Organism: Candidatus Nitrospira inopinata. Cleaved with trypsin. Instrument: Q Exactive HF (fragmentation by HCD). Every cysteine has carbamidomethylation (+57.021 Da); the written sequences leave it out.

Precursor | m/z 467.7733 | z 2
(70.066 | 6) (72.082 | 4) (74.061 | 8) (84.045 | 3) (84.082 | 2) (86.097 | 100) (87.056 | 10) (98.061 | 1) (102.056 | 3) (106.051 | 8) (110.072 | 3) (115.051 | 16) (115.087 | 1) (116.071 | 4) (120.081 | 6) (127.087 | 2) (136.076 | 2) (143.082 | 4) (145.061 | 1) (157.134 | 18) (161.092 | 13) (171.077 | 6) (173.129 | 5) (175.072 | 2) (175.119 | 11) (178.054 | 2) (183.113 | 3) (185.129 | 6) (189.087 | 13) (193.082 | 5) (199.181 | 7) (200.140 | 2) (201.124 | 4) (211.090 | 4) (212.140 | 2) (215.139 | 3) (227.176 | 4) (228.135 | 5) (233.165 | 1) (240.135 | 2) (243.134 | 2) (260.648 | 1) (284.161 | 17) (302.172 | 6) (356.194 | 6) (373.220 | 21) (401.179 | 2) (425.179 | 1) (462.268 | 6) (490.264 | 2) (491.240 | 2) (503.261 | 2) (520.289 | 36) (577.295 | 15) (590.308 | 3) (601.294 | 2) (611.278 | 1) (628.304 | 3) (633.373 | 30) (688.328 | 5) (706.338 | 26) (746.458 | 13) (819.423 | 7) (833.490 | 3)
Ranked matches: {"TSLLFPTR": 0.99}
Modifications: none
Matched intensity: 63%
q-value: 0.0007
Observed mass: 933.532 Da
Residues whose order the peaks leave open: P6-T7
Annotated peaks: 175.119 (y1 +R); 373.220 (y3 +PT); 520.289 (y4 +F); 260.648 (y4^2+); 633.373 (y5 +L); 746.458 (y6 +L); 833.490 (y7 +S); 189.087 (b2 +TS); 302.172 (b3 +L); 356.194 (y3-17); 503.261 (y4-17); 171.077 (b2-18); 284.161 (b3-18); 74.061 (a1); 161.092 (a2); 173.129 (SL-28 internal); 183.113 (SL-18 internal); 199.181 (LL-28 internal); 201.124 (SL internal); 227.176 (LL internal); 70.066 (immonium P); 86.097 (immonium L/I); 120.081 (immonium F)